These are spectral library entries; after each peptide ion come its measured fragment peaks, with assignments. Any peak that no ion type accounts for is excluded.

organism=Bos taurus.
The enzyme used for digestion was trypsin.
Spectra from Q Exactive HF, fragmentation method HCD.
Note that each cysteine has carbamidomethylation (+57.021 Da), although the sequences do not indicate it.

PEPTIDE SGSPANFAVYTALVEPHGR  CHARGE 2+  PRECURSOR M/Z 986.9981
110.071 11% "immonium H"
120.081 9% "immonium F"
169.097 12% "int(PA)"
175.119 19% "y1"
232.142 12% "y2"
283.142 22% "int(PAN)"
430.210 11% "int(PANF)"
466.252 54% "y4"
497.203 16% "b6-NH3"
501.243 10% "int(PANFA)"
595.292 30% "y5"
644.268 15% "b7-NH3"
661.298 15% "b7"
694.366 21% "y6"
714.321 10% "b8-H2O"
807.457 18% "y7"
831.402 8% "b9"
878.480 28% "y8"
978.480 8% "p-NH3++"
978.978 11% "p-NH3++ isotope"
979.532 44% "y9"
1142.593 100% "y10"
1241.664 49% "y11"
1312.703 71% "y12"
1459.766 32% "y13"
1573.821 12% "y14"
ID confidence: 99%